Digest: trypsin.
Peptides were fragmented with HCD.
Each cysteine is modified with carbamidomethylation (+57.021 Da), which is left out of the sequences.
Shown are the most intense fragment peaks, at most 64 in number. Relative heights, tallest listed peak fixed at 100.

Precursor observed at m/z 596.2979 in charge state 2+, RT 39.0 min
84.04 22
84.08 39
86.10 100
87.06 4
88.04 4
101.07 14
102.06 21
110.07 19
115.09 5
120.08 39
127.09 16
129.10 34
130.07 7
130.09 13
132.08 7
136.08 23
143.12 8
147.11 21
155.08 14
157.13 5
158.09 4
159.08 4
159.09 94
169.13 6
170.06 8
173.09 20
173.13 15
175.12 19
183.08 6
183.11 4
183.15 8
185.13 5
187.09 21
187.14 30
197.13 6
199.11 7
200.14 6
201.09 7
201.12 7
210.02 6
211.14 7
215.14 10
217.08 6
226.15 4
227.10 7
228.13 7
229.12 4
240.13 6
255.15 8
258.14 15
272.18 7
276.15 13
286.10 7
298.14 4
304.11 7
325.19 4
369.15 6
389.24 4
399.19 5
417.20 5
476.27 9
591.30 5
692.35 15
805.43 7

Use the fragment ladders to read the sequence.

The precursor ion (m/z 596.2979, charge 2+) has a neutral mass of 1190.581 Da.

y ions: C-terminus first, starting mass water plus a proton (19.018):
y1 147.11: +128.09 = K
y2 276.15: +129.04 = E
y3 389.24: +113.09 = L/I
y4 476.27: +87.03 = S
y5 591.30: +115.03 = D
y6 692.35: +101.05 = T
y7 805.43: +113.08 = L/I
The whole peptide (MH+) lies 386.16 above the last y ion, matching an unread stretch

Sequence with mass gaps: [386.16 Da]LTDSLEK. L = Leu or Ile.

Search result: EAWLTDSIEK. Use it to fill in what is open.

386.16: EAW, 386.159 by calculation
Total: 1190.582 Da calculated, 1190.581 Da from the precursor.

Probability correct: 99%
Assigned peaks: {"84.04": "immonium E-H2O", "84.08": "immonium K-NH3", "86.10": "immonium L/I", "88.04": "immonium D", "102.06": "a1+", "129.10": "y1-H2O+", "130.09": "y1-NH3+", "147.11": "y1+", "159.09": "immonium W", "173.09": "a2+", "173.13": "internal-SI-CO", "183.08": "b2-H2O+", "183.11": "internal-SI-H2O", "187.14": "internal-LT-CO", "197.13": "internal-LT-H2O", "201.09": "b2+", "201.12": "internal-SI", "215.14": "internal-LT", "217.08": "internal-TD", "258.14": "y2-H2O+", "276.15": "y2+", "286.10": "internal-TDS-H2O", "304.11": "internal-TDS", "369.15": "b3-H2O+", "389.24": "y3+", "417.20": "internal-LTDS", "476.27": "y4+", "591.30": "y5+", "692.35": "y6+", "805.43": "y7+"}